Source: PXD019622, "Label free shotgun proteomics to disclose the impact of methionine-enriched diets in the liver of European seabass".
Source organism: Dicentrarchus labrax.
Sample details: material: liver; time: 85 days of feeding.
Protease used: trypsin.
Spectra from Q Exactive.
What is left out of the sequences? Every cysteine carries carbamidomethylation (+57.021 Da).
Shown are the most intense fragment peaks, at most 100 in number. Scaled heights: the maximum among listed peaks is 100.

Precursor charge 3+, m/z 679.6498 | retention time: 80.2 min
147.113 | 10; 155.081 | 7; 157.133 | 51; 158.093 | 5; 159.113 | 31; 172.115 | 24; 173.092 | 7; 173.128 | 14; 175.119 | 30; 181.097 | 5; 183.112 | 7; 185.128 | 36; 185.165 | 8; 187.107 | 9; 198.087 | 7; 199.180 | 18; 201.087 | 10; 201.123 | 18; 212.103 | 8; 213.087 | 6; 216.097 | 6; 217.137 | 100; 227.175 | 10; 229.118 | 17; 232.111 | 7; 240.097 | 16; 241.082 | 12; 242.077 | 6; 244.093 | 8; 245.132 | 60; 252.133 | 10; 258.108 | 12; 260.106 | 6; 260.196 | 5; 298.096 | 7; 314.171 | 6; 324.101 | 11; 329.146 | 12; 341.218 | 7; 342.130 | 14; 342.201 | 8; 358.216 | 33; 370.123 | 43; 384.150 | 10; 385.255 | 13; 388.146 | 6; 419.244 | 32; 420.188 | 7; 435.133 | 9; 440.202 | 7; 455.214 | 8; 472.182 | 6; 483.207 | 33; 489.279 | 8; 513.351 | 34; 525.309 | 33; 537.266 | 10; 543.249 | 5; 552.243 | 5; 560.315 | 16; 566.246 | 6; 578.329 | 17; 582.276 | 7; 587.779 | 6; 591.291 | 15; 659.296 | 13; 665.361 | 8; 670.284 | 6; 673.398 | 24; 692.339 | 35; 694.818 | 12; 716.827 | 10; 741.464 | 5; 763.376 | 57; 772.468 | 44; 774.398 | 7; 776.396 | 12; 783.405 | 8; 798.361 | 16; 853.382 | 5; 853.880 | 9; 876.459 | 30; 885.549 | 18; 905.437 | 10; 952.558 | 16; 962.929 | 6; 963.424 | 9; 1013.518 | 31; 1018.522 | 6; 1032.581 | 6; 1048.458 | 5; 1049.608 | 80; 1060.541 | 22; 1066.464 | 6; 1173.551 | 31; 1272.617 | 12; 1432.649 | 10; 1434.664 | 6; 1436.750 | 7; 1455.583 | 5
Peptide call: LAEQYCVCHLATGDMLR
Reliability: secure, 99%
Modifications: only the fixed ones | Formula: C85H137N25O27S3 | Monoisotopic mass: 2035.9278 Da | Cleavages seen: 13 of 16 | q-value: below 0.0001 | Species: Dicentrarchus labrax | Order not fixed by the main ion series: L1-A2, G13-D14, M15-L16
Matched peaks: 763.376 (y7) | 157.133 (a2) | 185.128 (b2) | 692.339 (y6) | 419.244 (y3) | 1013.518 (y9) | 1173.551 (y10) | 175.119 (y1) | 876.459 (y8) | 798.361 (y13^2+) | 591.291 (y5) | 329.146 (int AEQ) | 1272.617 (y11) | 1432.649 (y12) | 716.827 (y12^2+) | 853.880 (y14-NH3^2+) | 314.171 (b3) | 853.382 (y14-H2O^2+) | 158.093 (y1-NH3)